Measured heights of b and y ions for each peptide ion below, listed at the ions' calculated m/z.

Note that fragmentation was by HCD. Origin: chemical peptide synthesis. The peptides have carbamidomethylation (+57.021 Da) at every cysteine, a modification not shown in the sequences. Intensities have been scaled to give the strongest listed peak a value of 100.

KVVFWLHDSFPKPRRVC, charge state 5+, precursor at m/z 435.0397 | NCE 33
179.0485[10%] "y_1"
228.1707[4%] "b_2"
278.1169[1%] "y_2"
304.8447[6%] "y_7+++"
327.2391[9%] "b_3"
344.1896[20%] "y_5++"
408.2371[9%] "y_6++"
421.2205[2%] "y_10+++"
434.2180[2%] "y_3"
456.7635[79%] "y_7++"
466.9068[100%] "y_11+++"
474.3075[6%] "b_4"
504.6015[19%] "y_12+++"
513.2820[5%] "b_8++"
530.2977[6%] "y_8++"
556.7980[4%] "b_9++"
566.6279[12%] "y_13+++"
573.8137[40%] "y_9++"
615.6508[19%] "y_14+++"
631.3271[55%] "y_10++"
648.6736[3%] "y_15+++"
660.3868[3%] "b_5"
699.8566[37%] "y_11++"
756.3986[22%] "y_12++"
849.4383[5%] "y_13++"

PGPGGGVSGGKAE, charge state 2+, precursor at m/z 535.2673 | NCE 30
148.0604[8%] "y_1"
155.0815[19%] "b_2"
219.0975[18%] "y_2"
252.1343[2%] "b_3"
309.1557[7%] "b_4"
347.1925[3%] "y_3"
366.1772[4%] "b_5"
404.2140[2%] "y_4"
423.1987[3%] "b_6"
426.2221[4%] "b_11++"
458.2302[100%] "y_11++"
461.2354[10%] "y_5"
461.7407[34%] "b_12++"
486.7409[36%] "y_12++"
522.2671[13%] "b_7"
548.2675[20%] "y_6"
609.2991[5%] "b_8"
647.3359[4%] "y_7"
666.3206[4%] "b_9"
704.3574[9%] "y_8"
723.3420[7%] "b_10"
761.3788[8%] "y_9"
818.4003[14%] "y_10"
851.4370[12%] "b_11"
915.4531[19%] "y_11"
972.4745[22%] "y_12"

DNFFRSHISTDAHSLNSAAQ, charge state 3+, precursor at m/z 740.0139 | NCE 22
147.0764[55%] "y_1"
218.1135[35%] "y_2"
289.1506[2%] "y_3"
452.7067[3%] "b_7++"
509.2487[6%] "b_8++"
552.7647[2%] "b_9++"
696.3206[2%] "b_12++"
764.8500[2%] "b_13++"
808.3660[3%] "b_14++"
864.9081[5%] "b_15++"
904.4060[2%] "b_7"
921.9295[9%] "b_16++"
965.4456[9%] "b_17++"
1000.9641[53%] "b_18++"
1036.4827[100%] "b_19++"
1201.5443[3%] "y_12"

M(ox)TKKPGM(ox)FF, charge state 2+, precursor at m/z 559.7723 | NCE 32
166.0863[46%] "y_1"
249.0903[48%] "b_2"
313.1547[77%] "y_2"
377.1853[7%] "b_3"
435.7307[17%] "y_7++"
460.1901[8%] "y_3"
477.2328[56%] "b_8++"
505.2803[49%] "b_4"
614.2643[100%] "y_5"
659.3545[12%] "b_6"
742.3593[87%] "y_6"
870.4542[65%] "y_7"
971.5019[28%] "y_8"

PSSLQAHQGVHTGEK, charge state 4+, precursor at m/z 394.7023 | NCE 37
147.1128[66%] "y_1"
185.0921[29%] "b_2"
272.1241[25%] "b_3"
276.1554[22%] "y_2"
286.1454[17%] "y_5++"
331.5018[2%] "y_9+++"
333.1768[63%] "y_3"
361.1850[3%] "b_7++"
364.1903[2%] "y_7++"
385.2082[16%] "b_4"
434.2245[100%] "y_4"
453.7250[15%] "b_9++"
496.7491[40%] "y_9++"
503.2592[2%] "b_10++"
513.2667[9%] "b_5"
532.2676[16%] "y_10++"
571.2834[53%] "y_5"
584.3038[7%] "b_6"
652.8389[3%] "y_12++"
670.3519[9%] "y_6"
696.3549[5%] "y_13++"
721.3628[6%] "b_7"
727.3734[63%] "y_7"
855.4319[26%] "y_8"
906.4428[2%] "b_9"
992.4908[21%] "y_9"
1063.5280[10%] "y_10"

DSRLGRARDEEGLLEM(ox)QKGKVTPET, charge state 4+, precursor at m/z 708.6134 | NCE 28
120.0655[33%] "y_1"
346.1609[83%] "y_3"
514.2732[33%] "b_9++"
566.6237[17%] "b_15+++"
615.6355[17%] "b_16+++"
658.3217[17%] "b_17+++"
688.8582[33%] "y_12++"
701.0200[33%] "b_18+++"
731.3934[33%] "y_7"
756.4111[50%] "b_7"
829.4308[100%] "b_22+++"
849.4319[17%] "b_15++"
904.7960[17%] "b_24+++"

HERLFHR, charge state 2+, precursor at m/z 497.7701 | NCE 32
175.1190[100%] "y_1"
267.1088[16%] "b_2"
312.1779[9%] "y_2"
364.7194[25%] "y_5++"
410.7143[11%] "b_6++"
423.2099[4%] "b_3"
429.2407[4%] "y_6++"
459.2463[10%] "y_3"
572.3303[15%] "y_4"
683.3624[11%] "b_5"
820.4213[50%] "b_6"

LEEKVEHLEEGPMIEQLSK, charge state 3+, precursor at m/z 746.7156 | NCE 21
473.2573[50%] "y_8++"
554.2877[100%] "b_9++"
618.8090[100%] "b_10++"
647.3197[100%] "b_11++"
998.5064[50%] "y_17++"
1002.5289[50%] "y_9"

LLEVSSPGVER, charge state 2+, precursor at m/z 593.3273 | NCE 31
175.1190[12%] "y_1"
227.1754[70%] "b_2"
279.1557[7%] "y_5++"
304.1616[5%] "y_2"
322.6718[2%] "y_6++"
356.2180[45%] "b_3"
403.2299[3%] "y_3"
455.2864[6%] "b_4"
460.2514[4%] "y_4"
480.2433[2%] "y_9++"
542.3184[2%] "b_5"
557.3042[45%] "y_5"
644.3362[31%] "y_6"
731.3682[100%] "y_7"
830.4366[57%] "y_8"
959.4792[89%] "y_9"
1072.5634[6%] "y_10"